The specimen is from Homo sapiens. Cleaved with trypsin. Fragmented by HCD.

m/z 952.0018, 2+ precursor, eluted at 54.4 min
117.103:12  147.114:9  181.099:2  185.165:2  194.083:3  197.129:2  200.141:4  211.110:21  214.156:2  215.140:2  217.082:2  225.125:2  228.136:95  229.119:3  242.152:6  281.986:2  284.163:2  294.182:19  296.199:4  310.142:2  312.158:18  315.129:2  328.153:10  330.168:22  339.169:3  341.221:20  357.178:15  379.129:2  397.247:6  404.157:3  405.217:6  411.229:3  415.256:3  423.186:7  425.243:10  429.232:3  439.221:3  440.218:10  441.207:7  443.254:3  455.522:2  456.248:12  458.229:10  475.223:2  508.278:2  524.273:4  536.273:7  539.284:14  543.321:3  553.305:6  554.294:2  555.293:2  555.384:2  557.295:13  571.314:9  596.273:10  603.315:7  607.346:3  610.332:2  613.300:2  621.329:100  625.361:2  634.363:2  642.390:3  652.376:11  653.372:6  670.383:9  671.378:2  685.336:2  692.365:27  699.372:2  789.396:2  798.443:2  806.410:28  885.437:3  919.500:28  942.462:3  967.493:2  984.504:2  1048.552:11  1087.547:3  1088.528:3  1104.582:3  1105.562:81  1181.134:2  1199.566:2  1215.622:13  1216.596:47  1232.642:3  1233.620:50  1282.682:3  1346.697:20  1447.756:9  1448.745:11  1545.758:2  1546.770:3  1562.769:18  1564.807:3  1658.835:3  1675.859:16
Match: VQLDTIQGELNAPTQ(+0.98)FK (0.99)
Modified residues: deamidation on Q15 | Calculated mass: 1901.9735 Da | Mass error: +8.2 ppm | Protein: Nucleoporin p54 (NUP54, Q7Z3B4) | Position in protein: 412-428 | Protein's organism: Homo sapiens | Residues whose order the peaks leave open: V1-Q2, T14-Q15
Peak identities: 147.11 y(1)+, 294.18 y(2)+, 524.27 y(4)+, 621.33 y(5)+, 692.37 y(6)+, 806.41 y(7)+, 919.50 y(8)+, 1048.55 y(9)+, 1105.56 y(10)+, 1233.62 y(11)+, 1346.70 y(12)+, 1447.76 y(13)+, 1562.77 y(14)+, 1675.86 y(15)+, 228.14 b(2)+, 341.22 b(3)+, 456.25 b(4)+, 557.30 b(5)+, 670.38 b(6)+, 798.44 b(7)+, 984.50 b(9)+, 1282.68 b(12)+, 405.22 y(3)-H2O+, 603.32 y(5)-H2O+, 1087.55 y(10)-H2O+, 1088.53 y(10)-NH3+, 1215.62 y(11)-H2O+, 1216.60 y(11)-NH3+, 1545.76 y(14)-NH3+, 1658.84 y(15)-NH3+, 211.11 b(2)-NH3+, 439.22 b(4)-NH3+, 539.28 b(5)-H2O+, 652.38 b(6)-H2O+, 967.49 b(9)-NH3+, 200.14 a(2)+, 642.39 a(6)+, 197.13 int(TI-H2O), 214.16 int(QL-CO), 215.14 int(TI), 217.08 int(DT), 229.12 int(LD), 242.15 int(QL), 310.14 int(PTQ(+0.98)-H2O), 312.16 int(LDT-H2O), 315.13 int(QGE), 328.15 int(PTQ(+0.98)), 330.17 int(LDT), 357.18 int(QLD), 443.25 int(LDTI), 458.23 int(QLDT), 475.22 int(PTQ(+0.98)F), 1546.77 y(14)-NH3+ isotope